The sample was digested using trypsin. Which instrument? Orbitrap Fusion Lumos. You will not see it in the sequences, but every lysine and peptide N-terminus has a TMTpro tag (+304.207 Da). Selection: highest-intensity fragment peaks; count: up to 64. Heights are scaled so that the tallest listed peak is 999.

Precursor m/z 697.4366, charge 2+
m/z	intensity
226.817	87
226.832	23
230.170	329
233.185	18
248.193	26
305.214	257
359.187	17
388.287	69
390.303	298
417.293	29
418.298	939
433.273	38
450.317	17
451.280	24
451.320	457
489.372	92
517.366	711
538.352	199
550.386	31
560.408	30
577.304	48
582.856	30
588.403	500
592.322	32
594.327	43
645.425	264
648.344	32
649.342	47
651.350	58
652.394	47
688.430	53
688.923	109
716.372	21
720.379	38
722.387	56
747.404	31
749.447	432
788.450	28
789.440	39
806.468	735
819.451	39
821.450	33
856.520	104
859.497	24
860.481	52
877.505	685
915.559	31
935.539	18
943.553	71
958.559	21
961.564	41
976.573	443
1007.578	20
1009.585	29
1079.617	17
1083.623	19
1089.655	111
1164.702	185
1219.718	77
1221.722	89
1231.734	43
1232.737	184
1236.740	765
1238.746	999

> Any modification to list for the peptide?
Nope.

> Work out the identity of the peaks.
y1 451.320
y2 538.352
y3 652.394
y4 749.447
y5 806.468
y6 877.505
y7 976.573
b1 418.298
b2 517.366
b3 588.403
b4 645.425
b6 856.520
b7 943.553
y5-H2O 788.450
y5-NH3 789.440
y6-H2O 859.497
y6-NH3 860.481
y7-H2O 958.559
a1 390.303
a2 489.372
a3 560.408
a7 915.559
parent-H2O 2+ 688.430
parent-NH3 2+ 688.923
tag ion 305.214

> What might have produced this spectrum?
1. LVAGPNSK (confident)